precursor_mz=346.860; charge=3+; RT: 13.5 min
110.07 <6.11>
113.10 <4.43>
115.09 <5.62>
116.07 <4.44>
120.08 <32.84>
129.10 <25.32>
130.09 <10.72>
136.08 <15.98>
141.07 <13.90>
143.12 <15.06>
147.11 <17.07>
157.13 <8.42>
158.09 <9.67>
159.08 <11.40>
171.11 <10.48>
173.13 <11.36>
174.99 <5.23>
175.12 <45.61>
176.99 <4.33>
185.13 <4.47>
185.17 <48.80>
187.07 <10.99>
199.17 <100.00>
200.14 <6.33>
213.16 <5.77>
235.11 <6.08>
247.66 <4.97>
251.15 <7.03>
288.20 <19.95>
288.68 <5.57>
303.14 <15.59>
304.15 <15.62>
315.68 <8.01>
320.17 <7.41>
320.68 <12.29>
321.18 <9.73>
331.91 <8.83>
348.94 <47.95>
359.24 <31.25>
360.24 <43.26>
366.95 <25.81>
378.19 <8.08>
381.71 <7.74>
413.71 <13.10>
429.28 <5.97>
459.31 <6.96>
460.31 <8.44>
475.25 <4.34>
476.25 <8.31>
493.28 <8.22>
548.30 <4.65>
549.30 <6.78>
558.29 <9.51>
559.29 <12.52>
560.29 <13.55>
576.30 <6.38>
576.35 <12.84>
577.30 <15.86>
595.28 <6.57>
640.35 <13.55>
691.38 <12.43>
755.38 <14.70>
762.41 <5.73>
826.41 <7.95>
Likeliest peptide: LVADFM[Oxidation]AKK
Assignment confidence: 99%
Modified residues: oxidation on M6
Chemical formula: C47H79N11O13S
Bond coverage: 5 of 8
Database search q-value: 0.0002
Order taken from the database: L1-V2, M6-K8
Assignments: F immonium 120.08, y1-H2O 129.10, y1-NH3 130.09, y1 147.11, a2 185.17, b2 213.16, y5-CH4SO²⁺ 288.68, y5²⁺ 320.68, y6²⁺ 378.19, y7-CH4SO²⁺ 381.71, y7²⁺ 413.71, y4-CH4SO 429.28, y4-NH3 476.25, y4 493.28, y5-CH4SO 576.35, y5 640.35, y6-CH4SO 691.38, y6 755.38, y7-CH4SO 762.41, y7 826.41

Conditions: Sampled organism(s): Homo sapiens. Cleavage enzyme: trypsin. Acquisition details: instrument Q Exactive HF, fragmentation HCD.